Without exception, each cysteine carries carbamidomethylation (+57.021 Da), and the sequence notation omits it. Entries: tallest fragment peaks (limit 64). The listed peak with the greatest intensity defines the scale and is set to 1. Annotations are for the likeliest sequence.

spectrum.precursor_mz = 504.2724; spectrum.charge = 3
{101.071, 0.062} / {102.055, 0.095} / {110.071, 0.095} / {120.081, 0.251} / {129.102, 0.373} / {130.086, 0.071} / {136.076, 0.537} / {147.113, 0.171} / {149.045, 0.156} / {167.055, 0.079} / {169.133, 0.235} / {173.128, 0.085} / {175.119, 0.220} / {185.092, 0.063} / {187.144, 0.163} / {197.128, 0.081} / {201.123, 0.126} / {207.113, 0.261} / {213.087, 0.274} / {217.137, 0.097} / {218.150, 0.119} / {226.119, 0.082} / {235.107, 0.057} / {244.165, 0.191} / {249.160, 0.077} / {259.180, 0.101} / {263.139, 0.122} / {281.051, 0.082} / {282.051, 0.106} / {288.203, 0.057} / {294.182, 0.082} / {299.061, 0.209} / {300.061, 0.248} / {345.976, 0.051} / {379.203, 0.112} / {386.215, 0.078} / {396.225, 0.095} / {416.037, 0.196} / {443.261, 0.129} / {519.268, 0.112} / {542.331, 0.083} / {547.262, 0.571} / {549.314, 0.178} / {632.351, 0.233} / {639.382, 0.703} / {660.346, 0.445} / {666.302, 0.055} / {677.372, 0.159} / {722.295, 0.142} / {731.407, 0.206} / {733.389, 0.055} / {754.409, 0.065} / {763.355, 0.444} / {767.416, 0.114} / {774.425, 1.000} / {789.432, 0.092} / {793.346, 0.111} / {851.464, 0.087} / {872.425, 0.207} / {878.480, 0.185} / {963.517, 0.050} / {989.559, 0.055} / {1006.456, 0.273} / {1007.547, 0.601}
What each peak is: imm(Q) (101.071), imm(E) (102.055), imm(F) (120.081), y1-H2O (129.102), y1-NH3 (130.086), y1 (147.113), y2 (244.165), b6(2+) (379.203), internal PVAQ (396.225), y4 (443.261), a4 (519.268), y5 (542.331), b4 (547.262), a5 (632.351), y6 (639.382), b5 (660.346), y7 (754.409), y8 (851.464), b7 (872.425)
Match: FRNELPDPVAQPK
Match probability: 0.99
Calculated mass: 1509.7940 Da; Error: +0.9 ppm; Intensity explained: 34%; Measured neutral mass: 1509.795 Da; Residues the ladder does not order: F1-E4, A10-Q11

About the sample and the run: Sample: Nicotiana benthamiana. Recorded for this sample: material: leaf nuclear fractions and isolated Cajal bodies; extract: fluorescence-activated sorted nuclei and particles, crosslink reversed; method: label-free, Orbitrap Exploris 480, top20 HCD; pooled peak list. Proteins were proteolysed with trypsin. Peaks come from MaxQuant's processed lists, in which most multiply charged fragments are given as 1+.